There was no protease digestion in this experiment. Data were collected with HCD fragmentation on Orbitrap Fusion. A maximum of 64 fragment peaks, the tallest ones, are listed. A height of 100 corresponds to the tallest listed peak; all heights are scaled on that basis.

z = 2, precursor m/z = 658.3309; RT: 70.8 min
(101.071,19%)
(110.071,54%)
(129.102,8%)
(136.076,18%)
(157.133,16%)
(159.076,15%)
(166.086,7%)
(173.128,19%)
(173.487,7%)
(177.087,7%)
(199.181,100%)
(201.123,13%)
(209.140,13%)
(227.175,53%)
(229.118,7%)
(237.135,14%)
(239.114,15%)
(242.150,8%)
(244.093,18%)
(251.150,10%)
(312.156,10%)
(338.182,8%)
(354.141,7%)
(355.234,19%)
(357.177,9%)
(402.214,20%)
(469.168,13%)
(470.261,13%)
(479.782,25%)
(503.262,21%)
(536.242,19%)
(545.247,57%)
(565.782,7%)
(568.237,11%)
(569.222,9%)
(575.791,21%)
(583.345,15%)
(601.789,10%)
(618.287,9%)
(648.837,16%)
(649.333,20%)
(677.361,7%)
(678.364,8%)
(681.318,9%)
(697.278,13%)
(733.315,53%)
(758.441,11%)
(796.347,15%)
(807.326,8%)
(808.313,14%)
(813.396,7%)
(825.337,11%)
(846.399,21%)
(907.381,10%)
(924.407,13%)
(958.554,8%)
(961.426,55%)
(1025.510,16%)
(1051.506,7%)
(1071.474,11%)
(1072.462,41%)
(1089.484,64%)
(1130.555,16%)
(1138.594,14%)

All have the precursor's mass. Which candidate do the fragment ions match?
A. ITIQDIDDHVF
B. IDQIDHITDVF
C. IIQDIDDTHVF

C. Matched b and y ions by option: 5 for A, 8 for B and 17 for C.

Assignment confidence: confident
Annotated peaks: a2 (199.181), y9 (1089.484), y9 2+ (545.247), y8 (961.426), immonium H (110.071), b2 (227.175), y6 (733.315), y9-NH3 (1072.462), b10 2+ (575.791), y7 (846.399), y4 (503.262), y3 (402.214), immonium Q (101.071), b3 (355.234), y9-H2O 2+ (536.242), int. QD (244.093), b5 (583.345), int. TH (239.114), int. HV (237.135), int. HV-CO (209.140), int. DI-CO (201.123), b4 (470.261), int. DDTH (469.168), y9-H2O (1071.474), y10 2+ (601.789), int. IQD (357.177), y5 (618.287), int. IQ (242.150), int. THV (338.182), b9 (1051.506), y1 (166.086), b7 (813.396), int. DTH (354.141), int. DI (229.118)